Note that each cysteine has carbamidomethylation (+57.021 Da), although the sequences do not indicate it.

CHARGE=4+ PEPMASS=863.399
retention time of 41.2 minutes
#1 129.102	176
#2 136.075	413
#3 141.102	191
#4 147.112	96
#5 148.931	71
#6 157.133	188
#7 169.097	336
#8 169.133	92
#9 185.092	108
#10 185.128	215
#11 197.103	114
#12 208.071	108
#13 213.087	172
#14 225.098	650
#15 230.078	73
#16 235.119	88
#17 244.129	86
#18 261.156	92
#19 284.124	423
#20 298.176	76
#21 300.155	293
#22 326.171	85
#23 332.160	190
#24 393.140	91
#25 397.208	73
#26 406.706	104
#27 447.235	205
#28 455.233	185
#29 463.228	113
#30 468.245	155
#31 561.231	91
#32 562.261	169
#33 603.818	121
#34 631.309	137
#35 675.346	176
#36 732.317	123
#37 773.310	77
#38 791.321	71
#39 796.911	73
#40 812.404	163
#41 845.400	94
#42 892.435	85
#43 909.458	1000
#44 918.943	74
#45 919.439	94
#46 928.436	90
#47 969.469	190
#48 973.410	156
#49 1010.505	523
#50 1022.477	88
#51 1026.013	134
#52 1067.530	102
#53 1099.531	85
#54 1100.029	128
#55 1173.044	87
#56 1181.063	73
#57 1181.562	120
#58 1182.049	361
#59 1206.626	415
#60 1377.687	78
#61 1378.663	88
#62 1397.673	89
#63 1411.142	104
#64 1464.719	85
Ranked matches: {"LADPAYGGDETYM(+15.99)ITEDKSGNPVTPHLDWNK": "confident, 99%"}
Elemental formula: C151H224N38O53S
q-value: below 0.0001
Measured neutral mass: 3449.567 Da
Fragment ions:
y1-H2O	129.10
Y immonium	136.08
internal-PA-CO	141.10
y1	147.11
a2	157.13
internal-PA	169.10
internal-DP-CO	185.09
b2	185.13
internal-DP	213.09
internal-GGD	230.08
internal-PH	235.12
y2-NH3	244.13
y2	261.16
internal-ADP	284.12
internal-PVT	298.18
b3	300.16
internal-PAY	332.16
internal-YGGD	393.14
b4	397.21
y6²⁺	406.71
y3	447.24
y7²⁺	455.23
internal-PHLD	463.23
b5	468.25
internal-PAYGGD	561.23
y4	562.26
y10²⁺	603.82
b6	631.31
y5	675.35
y14²⁺	796.91
y6	812.40
y7-NH3	892.44
y7	909.46
y16²⁺	918.94
y16²⁺+i	919.44
y17²⁺	969.47
y8	1010.51
y18²⁺	1026.01
y19-CH4SO²⁺	1067.53
y19²⁺	1099.53
y19²⁺+i	1100.03
y20²⁺	1181.06
y20²⁺+i	1181.56
y10	1206.63
y12	1377.69
y13	1464.72

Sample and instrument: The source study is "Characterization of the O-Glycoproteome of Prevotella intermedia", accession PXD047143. The sample was taken from Prevotella intermedia ATCC 25611 = DSM 20706. Experimental condition: strain: ATCC 25611. Digested with trypsin. Recorded on Orbitrap Fusion Lumos.